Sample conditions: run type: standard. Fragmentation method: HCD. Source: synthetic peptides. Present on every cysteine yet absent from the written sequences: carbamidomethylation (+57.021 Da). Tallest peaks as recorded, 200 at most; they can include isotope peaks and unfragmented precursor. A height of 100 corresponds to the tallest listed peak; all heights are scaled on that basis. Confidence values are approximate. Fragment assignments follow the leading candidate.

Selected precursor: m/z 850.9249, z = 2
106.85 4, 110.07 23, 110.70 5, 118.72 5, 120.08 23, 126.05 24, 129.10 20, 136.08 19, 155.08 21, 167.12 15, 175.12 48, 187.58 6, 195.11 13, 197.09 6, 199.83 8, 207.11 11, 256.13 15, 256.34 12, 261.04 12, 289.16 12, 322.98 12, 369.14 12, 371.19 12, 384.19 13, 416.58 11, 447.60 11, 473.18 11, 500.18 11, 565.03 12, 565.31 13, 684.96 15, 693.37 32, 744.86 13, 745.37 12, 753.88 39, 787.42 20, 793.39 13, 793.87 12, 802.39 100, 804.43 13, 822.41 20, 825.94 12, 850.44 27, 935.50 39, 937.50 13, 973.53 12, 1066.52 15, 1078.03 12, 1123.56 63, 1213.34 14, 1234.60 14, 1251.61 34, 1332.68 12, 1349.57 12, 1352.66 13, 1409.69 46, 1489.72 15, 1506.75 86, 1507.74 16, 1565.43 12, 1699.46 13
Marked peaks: 136.08 is Imm-Y, 155.08 is PG internal, 167.12 is a_2, 175.12 is y_1, 195.11 is b_2, 256.13 is PGT internal, 289.16 is y_2, 384.19 is PGTQ internal, 565.31 is y_4, 693.37 is y_5, 744.86 is y_13-18^2, 745.37 is y_13-18^2 iso1, 753.88 is y_13^2, 793.39 is y_14-18^2, 793.87 is y_14-17^2, 802.39 is y_14^2, 822.41 is y_6, 935.50 is y_7, 1066.52 is y_8, 1123.56 is y_9, 1234.60 is y_10-17, 1251.61 is y_10, 1352.66 is y_11, 1409.69 is y_12, 1489.72 is y_13-17, 1506.75 is y_13
Ranking:
1. PPPGTQGMLEQYLNR 99%
PTMs: none
Error: +0.0 ppm
Bonds covered: 13 of 14
Residues whose order the peaks leave open: Y12-L13